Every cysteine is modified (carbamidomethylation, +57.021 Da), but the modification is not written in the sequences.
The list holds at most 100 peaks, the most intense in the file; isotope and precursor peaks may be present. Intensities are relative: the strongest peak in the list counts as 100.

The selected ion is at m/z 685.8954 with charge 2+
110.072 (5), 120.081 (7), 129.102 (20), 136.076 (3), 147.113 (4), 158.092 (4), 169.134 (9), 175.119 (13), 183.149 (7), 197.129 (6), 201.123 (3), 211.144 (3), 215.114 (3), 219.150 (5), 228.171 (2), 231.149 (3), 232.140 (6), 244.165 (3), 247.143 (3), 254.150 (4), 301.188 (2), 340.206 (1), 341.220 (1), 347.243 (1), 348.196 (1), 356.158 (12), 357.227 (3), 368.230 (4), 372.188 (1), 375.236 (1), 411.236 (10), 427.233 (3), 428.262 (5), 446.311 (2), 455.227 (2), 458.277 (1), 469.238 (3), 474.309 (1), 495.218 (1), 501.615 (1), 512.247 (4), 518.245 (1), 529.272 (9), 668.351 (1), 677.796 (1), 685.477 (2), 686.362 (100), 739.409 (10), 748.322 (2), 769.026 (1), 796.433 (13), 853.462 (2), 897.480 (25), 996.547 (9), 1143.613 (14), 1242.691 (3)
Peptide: KVFVTGPLPAEGR
Confidence in the match: confident, 99%
Calculated mass: 1369.7718 Da
Matched intensity: 39%
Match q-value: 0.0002
Source protein: Glyoxylate reductase/hydroxypyruvate reductase (Grhpr, Q91Z53)
Neutral mass: 1369.776 Da
Residues whose order the peaks leave open: P7-L8, P9-E11
Identified fragments: y1 (175.119), y2 (232.140), y5 (529.272), y7 (739.409), y8 (796.433), y9 (897.480), y10 (996.547), y11 (1143.613), y12 (1242.691), b2 (228.171), b3 (375.236), b4 (474.309), y1-NH3 (158.092), y2-NH3 (215.114), y5-NH3 (512.247), b2-NH3 (211.144), b3-H2O (357.227), a3 (347.243), a4 (446.311), int. VT (201.123), int. VF-CO (219.150), int. VF (247.143), Imm-F (120.081)

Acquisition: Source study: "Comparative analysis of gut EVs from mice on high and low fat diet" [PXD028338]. Species sampled: Mus musculus. The sample: material: small intestine-derived extracellular vesicles; treatment: high-fat diet; extract: ultracentrifugation and sucrose cushion EV pellet. Peptides were generated by digestion with trypsin. The mass spectrometer was Q Exactive HF.